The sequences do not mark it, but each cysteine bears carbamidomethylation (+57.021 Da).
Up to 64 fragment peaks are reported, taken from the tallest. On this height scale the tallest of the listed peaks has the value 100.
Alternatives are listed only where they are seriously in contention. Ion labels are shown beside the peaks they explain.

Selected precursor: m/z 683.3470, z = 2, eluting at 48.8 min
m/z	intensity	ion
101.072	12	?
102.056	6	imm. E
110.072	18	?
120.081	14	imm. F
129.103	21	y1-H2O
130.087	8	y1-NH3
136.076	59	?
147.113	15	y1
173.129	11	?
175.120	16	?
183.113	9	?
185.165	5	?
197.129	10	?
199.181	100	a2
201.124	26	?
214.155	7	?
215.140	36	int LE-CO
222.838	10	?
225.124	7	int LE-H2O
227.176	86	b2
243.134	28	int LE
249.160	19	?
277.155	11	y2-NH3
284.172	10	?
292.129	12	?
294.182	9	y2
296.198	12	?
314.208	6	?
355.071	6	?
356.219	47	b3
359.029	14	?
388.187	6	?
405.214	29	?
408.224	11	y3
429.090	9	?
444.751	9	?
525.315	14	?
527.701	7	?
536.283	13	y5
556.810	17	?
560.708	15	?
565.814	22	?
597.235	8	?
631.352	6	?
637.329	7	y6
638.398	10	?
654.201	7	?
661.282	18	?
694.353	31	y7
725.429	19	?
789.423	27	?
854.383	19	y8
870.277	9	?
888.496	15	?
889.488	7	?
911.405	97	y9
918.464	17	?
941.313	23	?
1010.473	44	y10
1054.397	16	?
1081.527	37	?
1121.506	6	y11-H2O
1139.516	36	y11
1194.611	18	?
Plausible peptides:
1. LLEVGCGTGANFK: 0.99
PTMs: only the fixed ones
Molecular formula: C59H96N16O19S
Monoisotopic mass: 1364.6758 Da
Precursor error: +2.6 ppm
Backbone bonds with an ion: 10 of 12
Observed mass: 1364.679 Da

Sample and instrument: Sample organism: Homo sapiens. Sample conditions: material: kidney tissue; method: LC-MS/MS, Q Exactive HF. Fragmentation technique: HCD.